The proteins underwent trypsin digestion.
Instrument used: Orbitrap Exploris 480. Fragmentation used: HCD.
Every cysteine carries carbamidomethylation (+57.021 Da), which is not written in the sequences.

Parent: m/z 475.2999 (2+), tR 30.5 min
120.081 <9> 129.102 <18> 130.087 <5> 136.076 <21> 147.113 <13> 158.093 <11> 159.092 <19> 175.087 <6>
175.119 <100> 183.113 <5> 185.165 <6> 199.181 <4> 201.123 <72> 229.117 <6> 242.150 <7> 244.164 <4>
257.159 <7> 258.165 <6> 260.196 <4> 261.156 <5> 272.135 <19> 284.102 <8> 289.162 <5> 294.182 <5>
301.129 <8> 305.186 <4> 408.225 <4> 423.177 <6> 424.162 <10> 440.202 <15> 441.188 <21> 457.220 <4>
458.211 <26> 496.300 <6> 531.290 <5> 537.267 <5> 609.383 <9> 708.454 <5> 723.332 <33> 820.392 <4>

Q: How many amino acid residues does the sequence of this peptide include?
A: It has 9 residues.

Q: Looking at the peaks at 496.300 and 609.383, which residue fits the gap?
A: A gap of 113.083 fits leucine or isoleucine (L/I), residue mass 113.084.

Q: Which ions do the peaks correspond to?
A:
* 175.12 = y1
* 496.30 = y4
* 609.38 = y5
* 708.45 = y6
* 242.15 = b3
* 158.09 = y1-NH3

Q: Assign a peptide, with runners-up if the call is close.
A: GALVLHALR
Match confidence: 98%

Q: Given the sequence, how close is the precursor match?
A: Theory gives m/z 475.3007; the error is then -1.7 ppm.

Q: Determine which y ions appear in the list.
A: y1, y4, y5 and y6.

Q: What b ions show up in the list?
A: b3.

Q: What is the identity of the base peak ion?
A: At m/z 175.119 the ion is y1, which denotes the last residue (R), charge 1+.